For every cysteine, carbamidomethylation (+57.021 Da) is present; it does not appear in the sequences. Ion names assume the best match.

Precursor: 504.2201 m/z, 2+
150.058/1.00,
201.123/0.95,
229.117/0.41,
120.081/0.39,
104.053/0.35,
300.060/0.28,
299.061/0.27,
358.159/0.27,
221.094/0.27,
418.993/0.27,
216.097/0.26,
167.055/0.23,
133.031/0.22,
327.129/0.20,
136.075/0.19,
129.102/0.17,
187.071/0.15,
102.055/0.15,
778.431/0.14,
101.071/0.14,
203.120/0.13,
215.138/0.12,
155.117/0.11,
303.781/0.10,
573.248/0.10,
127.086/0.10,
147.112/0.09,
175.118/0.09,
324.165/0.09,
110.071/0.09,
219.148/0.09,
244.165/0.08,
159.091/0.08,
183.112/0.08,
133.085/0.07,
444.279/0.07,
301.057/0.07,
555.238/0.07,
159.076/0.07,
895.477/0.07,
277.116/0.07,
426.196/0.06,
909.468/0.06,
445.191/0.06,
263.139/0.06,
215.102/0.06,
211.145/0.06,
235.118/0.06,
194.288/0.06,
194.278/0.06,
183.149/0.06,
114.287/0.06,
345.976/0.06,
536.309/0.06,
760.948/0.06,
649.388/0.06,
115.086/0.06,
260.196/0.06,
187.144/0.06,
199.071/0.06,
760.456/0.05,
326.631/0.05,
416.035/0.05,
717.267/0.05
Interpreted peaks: imm. Q (101.071), imm. E (102.055), imm. M (104.053), y1 (150.058), a2 (201.123), y2 (221.094), b2 (229.117), b3 (358.159), b4 (445.191), b5-H2O (555.238), b5 (573.248)
Best candidate: DLESQVDAM
Match confidence: 99%
Alternative assignments: n/a
Elemental formula: C40H66N10O18S
Monoisotopic mass: 1006.4277 Da
Precursor mass error: -2.1 ppm
Protein match: Tropomyosin-like (LOC116303629, A0A6P8IPS3)
Location: 206-214
Neutral mass: 1006.426 Da
Specificity: one end was not made by the enzyme

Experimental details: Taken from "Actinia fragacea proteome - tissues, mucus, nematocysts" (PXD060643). The sample was taken from Actinia fragacea. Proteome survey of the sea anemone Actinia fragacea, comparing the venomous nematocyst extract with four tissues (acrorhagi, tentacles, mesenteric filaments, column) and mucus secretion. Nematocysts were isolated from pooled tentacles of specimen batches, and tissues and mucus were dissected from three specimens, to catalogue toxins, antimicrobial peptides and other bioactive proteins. Sample conditions: extract: SDT buffer protein extract, trypsin digest. Digestion of the proteins employed trypsin. Acquisition details: instrument Q Exactive HF, fragmentation HCD.